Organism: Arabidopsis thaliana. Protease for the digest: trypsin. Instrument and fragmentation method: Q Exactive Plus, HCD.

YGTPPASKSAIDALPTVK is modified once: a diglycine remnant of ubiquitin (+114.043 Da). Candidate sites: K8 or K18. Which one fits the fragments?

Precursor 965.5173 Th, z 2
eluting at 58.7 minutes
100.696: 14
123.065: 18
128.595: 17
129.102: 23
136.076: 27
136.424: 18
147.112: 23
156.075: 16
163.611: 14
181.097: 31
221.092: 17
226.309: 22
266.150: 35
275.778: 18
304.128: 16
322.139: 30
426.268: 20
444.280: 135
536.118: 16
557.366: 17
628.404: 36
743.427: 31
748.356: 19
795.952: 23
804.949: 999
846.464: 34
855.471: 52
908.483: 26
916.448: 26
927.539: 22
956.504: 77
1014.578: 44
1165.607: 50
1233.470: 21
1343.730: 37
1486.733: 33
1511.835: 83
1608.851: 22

It is K8, and not K18, that fits y4 at 444.280, y6 at 628.404 and y10 at 1014.578. The modification is assigned to K8: YGTPPASK(gg)SAIDALPTVK.

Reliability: 0.99
Assignments: y1 at 147.112; y4 at 444.280; y5 at 557.366; y6 at 628.404; y7 at 743.427; y9 at 927.539; y10 at 1014.578; y14 at 1511.835; y15++ at 804.949; y16++ at 855.471; b2 at 221.092; b3 at 322.139; b8 at 916.448; b14 at 1486.733; y1-H2O at 129.102; y4-H2O at 426.268; y15-H2O++ at 795.952; y16-H2O++ at 846.464; b3-H2O at 304.128; prec-H2O++ at 956.504; PPA internal at 266.150; immonium Y at 136.076